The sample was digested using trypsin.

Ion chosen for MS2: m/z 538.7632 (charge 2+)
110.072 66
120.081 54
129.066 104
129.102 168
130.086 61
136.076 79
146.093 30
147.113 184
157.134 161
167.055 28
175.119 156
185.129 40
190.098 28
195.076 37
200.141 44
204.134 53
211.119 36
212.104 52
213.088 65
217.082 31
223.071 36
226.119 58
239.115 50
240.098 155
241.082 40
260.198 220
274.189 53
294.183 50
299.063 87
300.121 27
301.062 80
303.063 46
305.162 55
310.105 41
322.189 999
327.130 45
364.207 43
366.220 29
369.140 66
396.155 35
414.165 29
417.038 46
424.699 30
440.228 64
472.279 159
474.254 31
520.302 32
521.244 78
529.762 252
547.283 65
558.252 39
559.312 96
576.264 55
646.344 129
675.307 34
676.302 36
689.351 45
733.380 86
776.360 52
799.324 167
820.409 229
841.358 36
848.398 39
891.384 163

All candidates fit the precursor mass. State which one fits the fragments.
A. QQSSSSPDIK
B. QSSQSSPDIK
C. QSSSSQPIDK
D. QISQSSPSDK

QQSSSSPDIK, candidate A.

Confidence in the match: 0.99
Peak identities:
mz,ion
129.102,y1-18
130.086,y1-17
147.113,y1
239.115,b2-18
240.098,b2-17
260.198,y2
300.121,int SPD
327.130,b3-17
414.165,b4-17
472.279,y4
529.762,precursor-18^2+
559.312,y5
646.344,y6
733.380,y7
799.324,b8-18
820.409,y8